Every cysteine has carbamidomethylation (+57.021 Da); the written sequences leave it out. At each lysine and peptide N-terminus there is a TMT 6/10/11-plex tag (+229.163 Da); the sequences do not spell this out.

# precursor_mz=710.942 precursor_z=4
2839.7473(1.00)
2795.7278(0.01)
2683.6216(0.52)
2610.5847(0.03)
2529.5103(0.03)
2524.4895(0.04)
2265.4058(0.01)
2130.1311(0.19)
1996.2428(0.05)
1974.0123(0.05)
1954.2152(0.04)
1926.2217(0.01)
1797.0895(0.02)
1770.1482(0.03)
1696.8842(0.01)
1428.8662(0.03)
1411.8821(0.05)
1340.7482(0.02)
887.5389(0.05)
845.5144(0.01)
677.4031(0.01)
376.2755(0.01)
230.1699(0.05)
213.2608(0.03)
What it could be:
  EKEPEKPAKPLTAEK 90%
Elemental formula: C115[13C]20H227N24[15N]5O35
Calculated mass: 2839.7397 Da
Organism: Homo sapiens
Observed mass: 2839.739 Da
Assigned peaks:
230.1699: whole tag
376.2755: y1
677.4031: y4
845.5144: b3
887.5389: y6
1428.8662: b6
1770.1482: y10
1926.2217: a9
1954.2152: b9
1996.2428: y12
2265.4058: b12

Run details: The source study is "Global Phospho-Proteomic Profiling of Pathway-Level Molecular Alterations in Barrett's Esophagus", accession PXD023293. Sample organism: Homo sapiens. Sample details: material: esophageal biopsy; multiplexed: Barrett's esophagus, paired adjacent normal and non-Barrett's control biopsies. Protein cleavage by trypsin. Measured on Q Exactive HF-X. Note that fragments of known charge are reported as if singly charged.